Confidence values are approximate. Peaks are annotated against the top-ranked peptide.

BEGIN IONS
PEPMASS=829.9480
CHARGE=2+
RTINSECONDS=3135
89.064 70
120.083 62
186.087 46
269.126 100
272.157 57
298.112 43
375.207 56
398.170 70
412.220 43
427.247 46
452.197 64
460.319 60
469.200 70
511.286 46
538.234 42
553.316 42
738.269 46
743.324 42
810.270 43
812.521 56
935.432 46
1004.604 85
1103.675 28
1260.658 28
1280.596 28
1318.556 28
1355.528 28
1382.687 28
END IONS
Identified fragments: 1004.604: y9, 1103.675: y10 +V, 269.126: b3 +PGN, 398.170: b4 +E, 469.200: b5 +A, 1382.687: b14-17, 120.083: imm F
First choice: PGNEASVSAVLNFLIK (very likely, 85%)
Chemical formula: C75H123N19O23; Calculated monoisotopic mass: 1657.9039 Da; Error: -13.5 ppm; Explained intensity: 32%; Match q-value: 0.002; Neutral mass: 1657.881 Da; Cleavage: one end was not made by the enzyme; Order taken from the database: P1-N3, S8-K16

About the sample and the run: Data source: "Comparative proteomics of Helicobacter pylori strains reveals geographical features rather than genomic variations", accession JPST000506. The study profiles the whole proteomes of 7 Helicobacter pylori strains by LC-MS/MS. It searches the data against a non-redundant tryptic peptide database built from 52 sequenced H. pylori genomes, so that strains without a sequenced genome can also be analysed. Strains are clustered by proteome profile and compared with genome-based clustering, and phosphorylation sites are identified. Recorded for this sample: organism: Helicobacter pylori. Protein cleavage by trypsin.